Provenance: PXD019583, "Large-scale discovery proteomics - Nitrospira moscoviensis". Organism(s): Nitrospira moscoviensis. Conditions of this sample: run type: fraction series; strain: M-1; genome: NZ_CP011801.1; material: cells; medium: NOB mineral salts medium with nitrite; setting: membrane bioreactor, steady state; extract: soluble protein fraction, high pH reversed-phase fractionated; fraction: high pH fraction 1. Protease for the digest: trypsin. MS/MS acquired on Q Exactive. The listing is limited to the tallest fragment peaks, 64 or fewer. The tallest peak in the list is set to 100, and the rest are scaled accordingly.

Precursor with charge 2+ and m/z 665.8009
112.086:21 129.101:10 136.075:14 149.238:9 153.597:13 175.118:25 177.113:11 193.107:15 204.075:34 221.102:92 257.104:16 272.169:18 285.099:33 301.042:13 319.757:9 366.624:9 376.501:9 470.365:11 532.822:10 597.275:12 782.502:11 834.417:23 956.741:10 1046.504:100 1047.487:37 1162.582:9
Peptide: M[+15.9949]HPDTAESATVR (prob. 90%)
Molecular formula: C53H87N17O21S
Theoretical neutral mass: 1329.5983 Da
Bond coverage: 3 of 11
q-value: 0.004
Marked peaks:
- y(10), 1046.50
- b(2)-CH4SO, 221.10
- b(2), 285.10
- y(1), 175.12
- y(8), 834.42
- Imm-R-NH3, 112.09
- a(2), 257.10